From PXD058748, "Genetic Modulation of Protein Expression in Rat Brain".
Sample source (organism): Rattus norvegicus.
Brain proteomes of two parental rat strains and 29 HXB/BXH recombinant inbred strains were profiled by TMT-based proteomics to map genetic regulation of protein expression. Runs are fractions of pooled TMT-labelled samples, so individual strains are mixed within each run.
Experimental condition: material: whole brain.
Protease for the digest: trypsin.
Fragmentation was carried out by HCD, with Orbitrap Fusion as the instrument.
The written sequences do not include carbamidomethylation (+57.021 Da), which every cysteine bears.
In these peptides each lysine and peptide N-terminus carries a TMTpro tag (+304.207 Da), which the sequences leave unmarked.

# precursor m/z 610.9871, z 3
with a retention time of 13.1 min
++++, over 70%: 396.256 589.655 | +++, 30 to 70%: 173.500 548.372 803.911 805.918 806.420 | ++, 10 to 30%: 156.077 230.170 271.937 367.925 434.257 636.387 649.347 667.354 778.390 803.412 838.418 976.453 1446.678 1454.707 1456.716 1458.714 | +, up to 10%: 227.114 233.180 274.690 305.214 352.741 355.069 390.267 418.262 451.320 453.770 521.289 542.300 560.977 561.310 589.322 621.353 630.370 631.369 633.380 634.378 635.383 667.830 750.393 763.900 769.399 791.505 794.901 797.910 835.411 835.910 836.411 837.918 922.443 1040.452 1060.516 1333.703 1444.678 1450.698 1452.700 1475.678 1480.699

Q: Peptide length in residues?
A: It has 10 residues.

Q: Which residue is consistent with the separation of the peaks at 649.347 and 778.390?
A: The peaks are 129.043 apart, matching glutamate (E) with residue mass 129.043.

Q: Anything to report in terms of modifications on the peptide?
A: Yes, oxidation on M5.

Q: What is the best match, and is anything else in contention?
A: ESQEM(ox)DSRPK (near certain, 99%)

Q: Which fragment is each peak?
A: y_4++ at 396.256; p-CH4SO+++ at 589.655; y_2 at 548.372; b_6-CH4SO at 976.453; b_4 at 778.390; b_3 at 649.347; b_1 at 434.257; y_4 at 791.505; y_1 at 451.320; b_2 at 521.289; tag ion at 305.214; y_2++ at 274.690; b_6 at 1040.452; a_4 at 750.393; y_3++ at 352.741; y_9-CH4SO at 1333.703; y_5++ at 453.770; a_3 at 621.353

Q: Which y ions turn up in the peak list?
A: y1, y2, y3, y4 and y5.

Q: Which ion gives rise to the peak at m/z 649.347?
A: It is b_3 at m/z 649.347: the first 3 residues (ESQ), charge 1+.

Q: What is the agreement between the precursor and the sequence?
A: m/z (calc) = 610.9886; error = -2.4 ppm.

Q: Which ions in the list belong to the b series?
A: b1, b2, b3, b4 and b6.